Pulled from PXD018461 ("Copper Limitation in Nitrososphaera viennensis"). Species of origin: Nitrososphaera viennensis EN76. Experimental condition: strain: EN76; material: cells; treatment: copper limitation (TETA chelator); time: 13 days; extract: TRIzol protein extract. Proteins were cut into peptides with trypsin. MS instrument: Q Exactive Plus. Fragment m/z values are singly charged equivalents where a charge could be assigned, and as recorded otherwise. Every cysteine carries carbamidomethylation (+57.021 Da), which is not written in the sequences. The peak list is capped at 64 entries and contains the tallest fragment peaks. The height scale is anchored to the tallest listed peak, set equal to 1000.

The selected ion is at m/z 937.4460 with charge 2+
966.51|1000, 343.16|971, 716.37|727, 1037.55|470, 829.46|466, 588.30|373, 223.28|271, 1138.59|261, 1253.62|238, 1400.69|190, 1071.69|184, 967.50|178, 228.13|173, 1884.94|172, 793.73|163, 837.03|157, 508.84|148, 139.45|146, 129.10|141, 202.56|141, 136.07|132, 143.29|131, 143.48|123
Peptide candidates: {"INDMFDTAHIQAEVNR": "high, 99%"}
PTMs: none | Formula: C79H124N24O27S | Explained intensity: 70% | Bond coverage: 10 of 15 | Source protein: Putative DNA double-strand break repair Rad50 ATPase (NVIE_016790, A0A060HKE6) | Species: Nitrososphaera viennensis | Measured neutral mass: 1872.877 Da
Peak assignments: b2 (228.13), b3 (343.16), y5 (588.30), y6 (716.37), y7 (829.46), y8 (966.51), y9 (1037.55), y10 (1138.59), y11 (1253.62), y12 (1400.69)